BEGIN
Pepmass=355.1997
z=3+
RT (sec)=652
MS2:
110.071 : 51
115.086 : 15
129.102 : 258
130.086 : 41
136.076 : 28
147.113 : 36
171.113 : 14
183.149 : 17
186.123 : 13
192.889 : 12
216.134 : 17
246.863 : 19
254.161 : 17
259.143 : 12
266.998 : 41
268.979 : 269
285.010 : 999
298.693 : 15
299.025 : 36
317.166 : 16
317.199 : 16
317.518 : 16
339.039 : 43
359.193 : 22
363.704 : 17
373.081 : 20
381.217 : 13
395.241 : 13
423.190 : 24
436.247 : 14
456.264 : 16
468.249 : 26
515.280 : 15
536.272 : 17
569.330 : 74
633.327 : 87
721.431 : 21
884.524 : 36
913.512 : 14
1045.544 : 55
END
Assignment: KSSKPIM[Oxidation]EK [90%]
Molecular formula: C45H82N12O15S; Theoretical neutral mass: 1062.5743 Da; Matched intensity: 26%; From protein: Transcription factor HES-1 (HES1, Q14469); Position in protein: 36-44; Species: Homo sapiens; Neutral mass: 1062.577 Da; Order not shown by the fragments: M7-E8
Annotation: 129.102 -> y1-H2O; 130.086 -> y1-NH3; 147.113 -> y1; 216.134 -> b2; 317.166 -> y5^2; 359.193 -> y3-CH4SO; 381.217 -> y6^2; 423.190 -> y3; 436.247 -> y8-CH4SO^2; 468.249 -> y8^2; 536.272 -> y4; 569.330 -> y5-CH4SO; 633.327 -> y5

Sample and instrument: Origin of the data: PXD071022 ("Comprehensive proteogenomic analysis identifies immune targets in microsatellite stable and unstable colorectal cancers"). Taxonomy: Homo sapiens. Experimental condition: material: primary tumor tissue (colon); clinical group: colorectal adenocarcinoma; extract: HLA class I peptides (W6/32 immunoprecipitation). Prep note: protease digestion skipped. Acquisition was done on Orbitrap Ascend.